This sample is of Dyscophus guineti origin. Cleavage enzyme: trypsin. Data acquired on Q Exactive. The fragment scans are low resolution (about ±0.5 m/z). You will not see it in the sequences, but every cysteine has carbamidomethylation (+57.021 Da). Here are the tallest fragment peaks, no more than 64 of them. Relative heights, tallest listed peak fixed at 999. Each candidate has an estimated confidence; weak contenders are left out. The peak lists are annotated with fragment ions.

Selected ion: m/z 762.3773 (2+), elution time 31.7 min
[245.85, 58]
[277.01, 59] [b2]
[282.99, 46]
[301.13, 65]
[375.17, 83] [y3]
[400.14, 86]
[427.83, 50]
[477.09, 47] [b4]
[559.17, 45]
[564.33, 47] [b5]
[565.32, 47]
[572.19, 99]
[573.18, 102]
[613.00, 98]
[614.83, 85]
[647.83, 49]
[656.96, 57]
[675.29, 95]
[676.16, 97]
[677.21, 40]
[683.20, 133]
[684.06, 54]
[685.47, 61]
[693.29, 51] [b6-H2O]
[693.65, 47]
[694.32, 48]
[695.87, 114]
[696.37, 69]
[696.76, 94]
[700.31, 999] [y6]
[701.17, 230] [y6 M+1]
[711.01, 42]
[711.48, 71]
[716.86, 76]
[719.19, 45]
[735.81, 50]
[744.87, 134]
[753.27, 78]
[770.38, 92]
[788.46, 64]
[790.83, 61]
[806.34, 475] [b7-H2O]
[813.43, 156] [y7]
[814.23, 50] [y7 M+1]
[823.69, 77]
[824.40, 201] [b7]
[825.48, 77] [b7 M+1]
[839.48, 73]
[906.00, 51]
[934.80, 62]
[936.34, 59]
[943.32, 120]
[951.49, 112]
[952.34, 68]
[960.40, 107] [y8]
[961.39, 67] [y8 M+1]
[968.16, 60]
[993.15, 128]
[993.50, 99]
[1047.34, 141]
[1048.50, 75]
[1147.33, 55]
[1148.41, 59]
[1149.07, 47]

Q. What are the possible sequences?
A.
  EFVTSFLPNNNNK, firm, 99%